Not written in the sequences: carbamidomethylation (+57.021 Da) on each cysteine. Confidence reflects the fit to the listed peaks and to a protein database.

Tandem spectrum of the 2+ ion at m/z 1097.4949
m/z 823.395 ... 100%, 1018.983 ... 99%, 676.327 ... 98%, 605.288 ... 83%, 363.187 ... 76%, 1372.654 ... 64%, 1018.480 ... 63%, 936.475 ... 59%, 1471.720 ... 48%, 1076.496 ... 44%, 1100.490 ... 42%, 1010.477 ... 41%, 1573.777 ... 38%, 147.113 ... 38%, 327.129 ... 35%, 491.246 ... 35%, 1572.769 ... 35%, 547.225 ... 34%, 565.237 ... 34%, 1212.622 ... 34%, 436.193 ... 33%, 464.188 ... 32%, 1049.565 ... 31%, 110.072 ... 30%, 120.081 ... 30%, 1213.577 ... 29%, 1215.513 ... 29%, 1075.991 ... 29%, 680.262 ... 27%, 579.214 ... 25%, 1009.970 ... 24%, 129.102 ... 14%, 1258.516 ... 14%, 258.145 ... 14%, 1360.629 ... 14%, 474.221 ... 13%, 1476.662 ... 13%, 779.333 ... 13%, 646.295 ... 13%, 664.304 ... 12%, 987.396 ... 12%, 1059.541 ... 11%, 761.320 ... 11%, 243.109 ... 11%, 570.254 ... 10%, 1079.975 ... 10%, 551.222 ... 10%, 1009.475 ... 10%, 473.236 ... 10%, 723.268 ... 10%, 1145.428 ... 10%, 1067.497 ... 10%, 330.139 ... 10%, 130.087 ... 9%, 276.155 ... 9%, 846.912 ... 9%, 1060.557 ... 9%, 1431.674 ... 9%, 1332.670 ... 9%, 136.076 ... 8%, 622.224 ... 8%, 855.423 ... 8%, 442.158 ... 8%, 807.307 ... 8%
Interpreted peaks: y1 at 147.113, y2 at 276.155, y3 at 363.187, y4 at 491.246, y5 at 605.288, y6 at 676.327, y7 at 823.395, y8 at 936.475, y9 at 1049.565, y10 at 1212.622, y11 at 1372.654, y12 at 1471.720, y13 at 1572.769, y14^2 at 855.423, y17^2 at 1018.480, b5 at 622.224, b6 at 723.268, b9 at 1145.428, b10 at 1258.516, y1-H2O at 129.102, y1-NH3 at 130.087, y2-H2O at 258.145, y4-H2O at 473.236, y4-NH3 at 474.221, y14-NH3^2 at 846.912, y17-H2O^2 at 1009.475, y17-NH3^2 at 1009.970, int NQ at 243.109, int PND at 327.129, int NQS at 330.139, int PNDH at 464.188, int PNDHT at 565.237, int PNDHTV at 664.304, imm H at 110.072, imm F at 120.081, imm Y at 136.076, y17-NH3^2 13C at 1010.477, y17^2 13C at 1018.983, y13 13C at 1573.777
Plausible peptides:
#1 (+43.01)-DPNDHTVCYLLFANQSEK (leaning, 75%)

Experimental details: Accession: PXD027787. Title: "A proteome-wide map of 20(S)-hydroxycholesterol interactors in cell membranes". The sample analysed here came from Mus musculus. A biotinylated, photoreactive chemoproteomics probe mimicking the osteogenic oxysterol 20(S)-hydroxycholesterol was used to map its protein interactors in membranes of living mouse fibroblasts. Probe pulldowns with competition by 20(S)-hydroxycholesterol and related sterols were quantified by TMT multiplexing or label-free analysis. Experimental condition: strain: NIH3T3; material: cell lysate; extract: biotinylated 20(S)-hydroxycholesterol probe pulldown. Digestion was done with trypsin. Fragmentation was done with HCD.